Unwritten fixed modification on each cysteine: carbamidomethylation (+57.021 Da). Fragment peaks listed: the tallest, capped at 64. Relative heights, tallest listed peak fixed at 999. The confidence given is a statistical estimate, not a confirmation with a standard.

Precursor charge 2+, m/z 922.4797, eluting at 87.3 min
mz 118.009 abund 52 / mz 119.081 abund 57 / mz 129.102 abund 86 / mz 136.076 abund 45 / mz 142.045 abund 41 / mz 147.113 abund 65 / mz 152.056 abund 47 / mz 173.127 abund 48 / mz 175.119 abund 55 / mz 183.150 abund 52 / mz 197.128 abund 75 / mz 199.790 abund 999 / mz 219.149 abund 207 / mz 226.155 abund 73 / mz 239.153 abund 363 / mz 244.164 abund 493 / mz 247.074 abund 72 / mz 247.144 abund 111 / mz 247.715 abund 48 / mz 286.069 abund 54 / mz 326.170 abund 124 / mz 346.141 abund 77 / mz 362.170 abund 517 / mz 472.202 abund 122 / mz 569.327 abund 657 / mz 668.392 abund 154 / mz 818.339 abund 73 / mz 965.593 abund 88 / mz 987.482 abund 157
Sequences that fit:
1. FVDMVDGDALIVPLDPK (good)
Monoisotopic mass: 1842.9437 Da | Error: +0.6 ppm | Intensity explained: 56% | Backbone bonds with an ion: 7 of 16 | Protein match: Myosin heavy chain 95F isoform X1 (LOC409285, A0A7M7MS99) | Position in protein: 37-53 | Species: Apis mellifera | Measured neutral mass: 1842.945 Da
Labelled peaks: 147.113: y1; 244.164: y2; 569.327: y5; 668.392: y6; 965.593: y9; 247.144: b2; 362.170: b3; 129.102: y1-H2O; 226.155: y2-H2O; 219.149: a2; 197.128: internal VP; 247.074: internal DM; 326.170: internal PLD; 346.141: internal VDM

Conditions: This one is from Apis mellifera. Proteins were subjected to digestion with trypsin. Acquired on Q Exactive.